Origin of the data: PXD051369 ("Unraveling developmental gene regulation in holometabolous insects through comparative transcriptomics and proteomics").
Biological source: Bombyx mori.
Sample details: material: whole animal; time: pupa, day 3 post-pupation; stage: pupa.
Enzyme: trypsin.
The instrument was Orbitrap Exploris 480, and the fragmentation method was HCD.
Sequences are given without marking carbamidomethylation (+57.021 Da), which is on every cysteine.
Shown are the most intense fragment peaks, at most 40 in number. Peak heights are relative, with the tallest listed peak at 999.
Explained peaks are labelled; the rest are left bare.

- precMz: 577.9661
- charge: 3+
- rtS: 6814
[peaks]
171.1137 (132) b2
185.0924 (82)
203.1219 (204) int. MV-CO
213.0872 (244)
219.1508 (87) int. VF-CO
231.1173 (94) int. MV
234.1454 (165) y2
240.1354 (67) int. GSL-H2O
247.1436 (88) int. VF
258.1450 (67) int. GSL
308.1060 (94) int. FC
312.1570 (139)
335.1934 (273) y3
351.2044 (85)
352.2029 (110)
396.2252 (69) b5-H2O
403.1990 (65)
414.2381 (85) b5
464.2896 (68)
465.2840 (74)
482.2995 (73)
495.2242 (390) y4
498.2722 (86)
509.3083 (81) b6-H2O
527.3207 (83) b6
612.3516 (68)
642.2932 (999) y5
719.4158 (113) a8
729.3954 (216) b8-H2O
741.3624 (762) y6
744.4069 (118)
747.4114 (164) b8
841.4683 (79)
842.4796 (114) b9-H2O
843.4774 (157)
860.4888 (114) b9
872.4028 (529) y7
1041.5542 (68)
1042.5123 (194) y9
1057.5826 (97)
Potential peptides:
- IGVGSLYGLMVFCTSK	confident, 99%
Modifications: only the fixed ones | Precursor mass error: +1.7 ppm | Explained intensity: 76% | Bonds covered: 11 of 15